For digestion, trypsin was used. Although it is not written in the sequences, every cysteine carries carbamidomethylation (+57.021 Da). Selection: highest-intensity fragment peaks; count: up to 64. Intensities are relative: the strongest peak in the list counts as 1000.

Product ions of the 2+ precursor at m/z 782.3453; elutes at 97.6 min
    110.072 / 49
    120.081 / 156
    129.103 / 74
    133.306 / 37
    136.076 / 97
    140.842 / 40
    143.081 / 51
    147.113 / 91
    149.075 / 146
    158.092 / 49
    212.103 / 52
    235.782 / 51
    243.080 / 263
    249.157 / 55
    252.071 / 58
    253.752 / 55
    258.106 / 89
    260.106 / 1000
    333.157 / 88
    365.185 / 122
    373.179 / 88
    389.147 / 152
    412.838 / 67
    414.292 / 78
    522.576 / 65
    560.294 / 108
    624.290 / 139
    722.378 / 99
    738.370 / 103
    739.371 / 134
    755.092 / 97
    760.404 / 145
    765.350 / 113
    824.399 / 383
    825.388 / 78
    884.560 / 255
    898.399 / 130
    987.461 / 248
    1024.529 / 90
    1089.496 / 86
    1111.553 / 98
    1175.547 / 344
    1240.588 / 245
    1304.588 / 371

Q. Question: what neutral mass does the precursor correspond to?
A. 1562.676 Da, from (m/z − 1.00728) × 2.

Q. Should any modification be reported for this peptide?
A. Yes, the peptide carries oxidation on M11.

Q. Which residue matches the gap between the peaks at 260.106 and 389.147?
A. The gap is 129.041, which matches glutamate (E), residue mass 129.043.

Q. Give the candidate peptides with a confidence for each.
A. MQESTYSLMQM[Oxidation]AK
Chance of being right: 95%

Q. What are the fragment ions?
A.
ion	m/z
y1-H2O	129.10
immonium Y	136.08
y1	147.11
b2-NH3	243.08
internal QE	258.11
b2	260.11
y3	365.19
b3	389.15
y5	624.29
y7-CH4SO	760.40
y7	824.40
y8	987.46
y10	1175.55
y11-CH4SO	1240.59
y11	1304.59